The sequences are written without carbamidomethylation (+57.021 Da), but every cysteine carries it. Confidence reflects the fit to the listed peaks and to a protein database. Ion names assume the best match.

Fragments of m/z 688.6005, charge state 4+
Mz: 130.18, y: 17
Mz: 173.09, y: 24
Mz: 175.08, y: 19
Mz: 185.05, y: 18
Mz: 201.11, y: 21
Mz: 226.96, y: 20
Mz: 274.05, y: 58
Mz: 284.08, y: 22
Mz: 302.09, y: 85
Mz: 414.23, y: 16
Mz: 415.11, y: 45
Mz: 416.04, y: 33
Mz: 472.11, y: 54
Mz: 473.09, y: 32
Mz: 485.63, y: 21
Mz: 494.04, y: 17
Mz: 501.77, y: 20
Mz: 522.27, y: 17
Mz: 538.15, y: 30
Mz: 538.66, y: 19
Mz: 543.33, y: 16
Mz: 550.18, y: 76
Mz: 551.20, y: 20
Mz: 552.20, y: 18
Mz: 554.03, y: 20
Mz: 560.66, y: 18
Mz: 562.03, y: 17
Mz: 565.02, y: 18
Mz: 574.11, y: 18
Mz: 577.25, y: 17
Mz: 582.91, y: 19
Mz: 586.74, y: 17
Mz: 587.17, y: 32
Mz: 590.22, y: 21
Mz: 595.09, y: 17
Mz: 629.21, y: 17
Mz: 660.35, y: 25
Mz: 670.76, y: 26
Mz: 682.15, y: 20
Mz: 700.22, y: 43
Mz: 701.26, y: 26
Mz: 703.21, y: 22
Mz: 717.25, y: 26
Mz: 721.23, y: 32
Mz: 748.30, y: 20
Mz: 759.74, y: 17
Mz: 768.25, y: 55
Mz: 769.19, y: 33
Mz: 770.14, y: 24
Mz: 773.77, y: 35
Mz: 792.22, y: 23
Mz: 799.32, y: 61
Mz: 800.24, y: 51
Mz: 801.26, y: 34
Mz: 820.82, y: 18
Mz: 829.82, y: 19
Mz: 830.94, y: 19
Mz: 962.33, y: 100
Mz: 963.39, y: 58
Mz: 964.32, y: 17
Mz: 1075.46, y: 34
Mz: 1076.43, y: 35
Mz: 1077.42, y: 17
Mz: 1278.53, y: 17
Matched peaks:
  175.08 y1
  550.18 y4
  660.35 y11^2
  586.74 y15^3
  201.11 b2
  717.25 b13^2
  773.77 b14^2
  829.82 b15^2
  629.21 b17^3
  173.09 a2
  768.25 y6 or b7
  551.20 y4 isotope
Candidate: SLAEEHTIILSTHILPEVSMTCNR - 90%
PTMs: only the fixed ones
Formula: C117H195N33O39S2
Precursor error: -0.1 ppm
Intensity explained: 19%
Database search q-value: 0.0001
Protein's organism: Trichodesmium erythraeum
Observed mass: 2750.373 Da
Order not fixed by the main ion series: S1-L2, A3-I9, L10-H13, P16-E17, V18-M20, T21-N23

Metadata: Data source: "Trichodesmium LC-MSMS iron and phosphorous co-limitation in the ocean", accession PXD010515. The sample analysed here came from Trichodesmium erythraeum IMS101. Recorded for this sample: strain: IMS101. The enzyme used for digestion was trypsin. The measurements were made on Orbitrap Fusion. Fragments were measured at unit resolution, so match them within 0.5 m/z.